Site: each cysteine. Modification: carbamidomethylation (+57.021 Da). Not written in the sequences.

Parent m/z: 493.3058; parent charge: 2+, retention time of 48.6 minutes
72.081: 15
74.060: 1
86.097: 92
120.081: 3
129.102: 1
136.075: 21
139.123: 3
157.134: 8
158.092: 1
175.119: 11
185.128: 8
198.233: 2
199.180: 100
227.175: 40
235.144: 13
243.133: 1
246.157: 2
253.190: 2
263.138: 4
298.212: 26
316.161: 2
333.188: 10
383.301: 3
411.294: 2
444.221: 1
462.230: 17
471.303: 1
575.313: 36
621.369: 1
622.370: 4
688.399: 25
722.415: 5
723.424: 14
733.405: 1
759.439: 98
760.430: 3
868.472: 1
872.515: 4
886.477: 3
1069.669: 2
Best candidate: LIALIESAR, confident, 99%
Monoisotopic mass: 984.5968 Da
Matched intensity: 83%
Bonds covered: 8 of 8
Protein match: HpcH/HpaI aldolase/citrate lyase domain-containing protein (SMACR_04284, A0A8S9A2R5)
Position in protein: 135-143
Residues the ladder does not order: none
Assignments: 86.097: imm(L/I), 157.134: int. IA-CO, 158.092: y1-NH3, 175.119: y1, 185.128: int. IA, 199.180: a2, 227.175: b2, 243.133: int. IE, 246.157: y2, 298.212: b3, 316.161: y3-NH3, 333.188: y3, 383.301: a4, 411.294: b4, 444.221: y4-H2O, 462.230: y4, 575.313: y5, 688.399: y6, 759.439: y7, 872.515: y8

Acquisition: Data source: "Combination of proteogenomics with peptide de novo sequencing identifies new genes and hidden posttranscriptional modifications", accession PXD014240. Sample species: Sordaria macrospora. Sample conditions: strain: R19027 (wild type); genotype: wild type; genome: PRJNA391581; material: mycelium; time: 7 days; medium: BMM liquid medium; method: trypsin digestion, pH 8. Enzymatic digestion was performed using trypsin.